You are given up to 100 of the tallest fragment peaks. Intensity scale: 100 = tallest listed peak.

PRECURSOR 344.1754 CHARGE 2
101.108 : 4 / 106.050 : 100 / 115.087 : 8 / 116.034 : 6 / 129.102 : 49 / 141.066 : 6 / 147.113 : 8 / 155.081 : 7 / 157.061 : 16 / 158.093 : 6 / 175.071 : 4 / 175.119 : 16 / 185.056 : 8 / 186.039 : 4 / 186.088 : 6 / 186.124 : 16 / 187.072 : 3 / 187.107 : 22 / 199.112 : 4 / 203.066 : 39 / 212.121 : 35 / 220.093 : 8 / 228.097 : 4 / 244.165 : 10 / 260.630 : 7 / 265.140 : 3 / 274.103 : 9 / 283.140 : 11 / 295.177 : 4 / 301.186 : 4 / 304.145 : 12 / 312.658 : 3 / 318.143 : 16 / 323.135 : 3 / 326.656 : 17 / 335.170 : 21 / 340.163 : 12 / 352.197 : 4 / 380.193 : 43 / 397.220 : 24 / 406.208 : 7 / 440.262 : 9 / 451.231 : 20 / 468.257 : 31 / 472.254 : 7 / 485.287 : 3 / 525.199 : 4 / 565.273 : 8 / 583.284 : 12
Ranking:
#1 KGPNANS | fairly high, 95%
Mods: none | Precursor mass error: +2.2 ppm | Matched intensity: 55% | Protein match: Ubiquitin-like FUBI-ribosomal protein eS30 fusion protein (Fau, P62862) | Protein positions: 127-133 | Protein's organism: Mus musculus | Neutral mass: 686.336 Da | Order taken from the database: K1-G2, P3-N4
Annotated peaks:
- a1, 101.108
- y1, 106.050
- internal GP, 155.081
- internal NA-28, 158.093
- internal NA, 186.088
- b2, 186.124
- b4^2+, 199.112
- y2-17, 203.066
- y2, 220.093
- y3-17, 274.103
- b6-17^2+, 283.140
- prec-18^2+, 335.170
- internal GPNA, 340.163
- b4-17, 380.193
- b4, 397.220
- a5, 440.262
- b5-17, 451.231
- b5, 468.257
- b6-17, 565.273

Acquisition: The sample was obtained from Mus musculus. Experimental condition: material: brain. Proteins were cut into peptides with trypsin. The experiment used Q Exactive as its mass spectrometer.